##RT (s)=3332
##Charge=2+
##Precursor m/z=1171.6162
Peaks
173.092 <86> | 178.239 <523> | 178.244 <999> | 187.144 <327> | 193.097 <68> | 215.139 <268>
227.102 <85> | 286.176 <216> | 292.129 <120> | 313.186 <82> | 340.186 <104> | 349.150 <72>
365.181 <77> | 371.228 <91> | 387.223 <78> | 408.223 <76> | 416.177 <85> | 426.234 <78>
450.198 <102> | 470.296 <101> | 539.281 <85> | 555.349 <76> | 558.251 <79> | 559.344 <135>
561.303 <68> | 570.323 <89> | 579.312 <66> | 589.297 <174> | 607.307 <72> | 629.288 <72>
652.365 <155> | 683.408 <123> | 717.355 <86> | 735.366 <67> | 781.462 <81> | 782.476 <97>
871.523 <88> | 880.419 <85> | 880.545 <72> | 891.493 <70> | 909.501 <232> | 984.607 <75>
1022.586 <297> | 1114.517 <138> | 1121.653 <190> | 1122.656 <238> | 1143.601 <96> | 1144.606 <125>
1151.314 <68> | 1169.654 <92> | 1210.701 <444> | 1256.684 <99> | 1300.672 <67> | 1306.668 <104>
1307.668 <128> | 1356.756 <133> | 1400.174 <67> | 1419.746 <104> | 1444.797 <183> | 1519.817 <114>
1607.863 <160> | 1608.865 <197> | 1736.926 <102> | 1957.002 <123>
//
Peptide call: TLATGYQYSFPELGAALKEIVA
Reliability: 0.90
PTMs: none | Precursor mass error: -1.2 ppm | Protein: Epimerase family protein SDR39U1 (SDR39U1, Q9NRG7) | Position in protein: 272-293 | Species: Homo sapiens | Observed mass: 2341.218 Da | Order not fixed by the main ion series: T1-L2, G5-Y6, S9-F10, P11-E12, G14-L17, K18-A22
Fragment annotation:
* 187.144 = a2
* 215.139 = b2
* 286.176 = b3
* 313.186 = int LGAA
* 340.186 = int PEL
* 349.150 = int GYQ
* 371.228 = int LKE
* 387.223 = b4
* 426.234 = b5-H2O
* 450.198 = int TGYQ
* 470.296 = int KEIV
* 539.281 = int PELGAA
* 559.344 = y5
* 579.312 = a6
* 589.297 = b6-H2O
* 607.307 = b6
* 717.355 = b7-H2O
* 735.366 = b7
* 871.523 = y9
* 880.419 = b8-H2O
* 984.607 = y10
* 1114.517 = b10-H2O
* 1210.701 = y12
* 1444.797 = y14
* 1607.863 = y15
* 1608.865 = y15 iso1

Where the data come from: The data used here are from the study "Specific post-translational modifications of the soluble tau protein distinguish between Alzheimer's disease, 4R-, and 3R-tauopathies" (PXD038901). The sample originates from Homo sapiens. The study asks whether post-translational modifications of soluble and aggregated tau distinguish Alzheimer's disease, 4R-tauopathies and 3R-tauopathies. Post mortem cortex from Alzheimer's disease, corticobasal degeneration, Pick's disease, frontotemporal lobar degeneration and non-demented control donors was split into sarkosyl-soluble and sarkosyl-insoluble fractions. These were analysed by untargeted and targeted LC-MS/MS. Experimental condition: material: post mortem brain cortex. The digesting enzyme was trypsin. Instrument used: Orbitrap Fusion Lumos. Fragmentation used: HCD.